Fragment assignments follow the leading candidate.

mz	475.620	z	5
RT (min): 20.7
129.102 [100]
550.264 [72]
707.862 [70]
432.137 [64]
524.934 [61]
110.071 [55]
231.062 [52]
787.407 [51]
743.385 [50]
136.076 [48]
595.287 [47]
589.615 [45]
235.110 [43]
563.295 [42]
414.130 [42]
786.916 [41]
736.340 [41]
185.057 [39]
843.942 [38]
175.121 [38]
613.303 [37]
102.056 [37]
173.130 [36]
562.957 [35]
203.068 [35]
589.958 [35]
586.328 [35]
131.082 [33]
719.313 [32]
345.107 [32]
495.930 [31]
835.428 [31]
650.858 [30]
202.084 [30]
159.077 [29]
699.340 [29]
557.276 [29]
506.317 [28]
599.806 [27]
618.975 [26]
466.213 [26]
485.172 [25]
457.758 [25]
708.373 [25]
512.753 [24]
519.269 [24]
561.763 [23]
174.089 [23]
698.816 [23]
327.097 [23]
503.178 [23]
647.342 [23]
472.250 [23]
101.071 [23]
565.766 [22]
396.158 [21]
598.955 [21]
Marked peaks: 175.12 is y1 +R; 506.32 is y4 +AIF; 457.76 is y7++ +RHD; 586.33 is y9++ +KE; 650.86 is y10++ +E; 707.86 is y11++ +N; 472.25 is y11+++; 743.39 is y12++ +A; 495.93 is y12+++; 786.92 is y13++ +S; 524.93 is y13+++; 843.94 is y14++ +N; 562.96 is y14+++; 231.06 is b2 +DD; 345.11 is b3 +N; 432.14 is b4 +S; 503.18 is b5 +A; 699.34 is y11-NH3++; 835.43 is y14-NH3++; 327.10 is b3-H2O; 414.13 is b4-H2O; 485.17 is b5-H2O; 203.07 is a2; 102.06 is immonium E; 110.07 is immonium H; 563.30 is y14+++ iso1
Best hit: DDNSAANNSANEKERHDAIFR, 99%
Mods: none | Elemental formula: C95H148N34O38 | Monoisotopic mass: 2373.0694 Da | Intensity explained: 48% | Backbone bonds with an ion: 13 of 20 | Taxon: Homo sapiens | Measured neutral mass: 2373.064 Da

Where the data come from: The material is from Homo sapiens. Peptides were generated by digestion with trypsin. Fragmentation by HCD; spectra measured on LTQ Orbitrap Elite.